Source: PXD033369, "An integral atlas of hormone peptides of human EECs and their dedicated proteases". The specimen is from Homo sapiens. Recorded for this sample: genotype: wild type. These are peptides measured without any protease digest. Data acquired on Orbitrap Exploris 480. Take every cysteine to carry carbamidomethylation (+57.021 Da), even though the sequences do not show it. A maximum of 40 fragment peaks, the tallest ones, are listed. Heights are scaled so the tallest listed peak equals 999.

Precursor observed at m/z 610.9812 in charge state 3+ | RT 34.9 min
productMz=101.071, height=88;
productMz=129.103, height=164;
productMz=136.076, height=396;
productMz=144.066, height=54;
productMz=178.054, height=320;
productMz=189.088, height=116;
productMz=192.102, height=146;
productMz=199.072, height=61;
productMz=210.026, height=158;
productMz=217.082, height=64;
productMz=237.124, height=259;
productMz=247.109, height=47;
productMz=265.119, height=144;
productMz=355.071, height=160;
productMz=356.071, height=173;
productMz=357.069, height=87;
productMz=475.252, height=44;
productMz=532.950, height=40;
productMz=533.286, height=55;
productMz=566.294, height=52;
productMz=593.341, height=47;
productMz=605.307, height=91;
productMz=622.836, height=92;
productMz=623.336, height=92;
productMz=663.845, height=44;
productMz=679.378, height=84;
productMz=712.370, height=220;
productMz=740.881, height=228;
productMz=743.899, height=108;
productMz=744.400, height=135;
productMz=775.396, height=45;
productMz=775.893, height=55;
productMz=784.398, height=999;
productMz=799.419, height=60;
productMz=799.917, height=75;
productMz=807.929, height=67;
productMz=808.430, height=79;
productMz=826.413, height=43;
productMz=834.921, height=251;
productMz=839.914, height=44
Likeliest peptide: DTQELLQEENRQKLS
Posterior probability: 90%
Also possible: none found
Molecular formula: C75H127N23O30
From protein: Myosin-9 (MYH9, P35579)
Residues: 1312-1326
Measured neutral mass: 1829.922 Da
Residues the ladder does not order: D1-T2, Q7-S15
Explained peaks:
mz,ion
566.294,y9^2+
622.836,y10^2+
679.378,y11^2+
743.899,y12^2+
807.929,y13^2+
217.082,b2
799.419,y13-NH3^2+
199.072,b2-H2O
189.088,a2
605.307,precursor-NH3^3+
101.071,imm. Q
623.336,y10^2+ iso1
744.400,y12^2+ iso1
799.917,y13-NH3^2+ iso1
808.430,y13^2+ iso1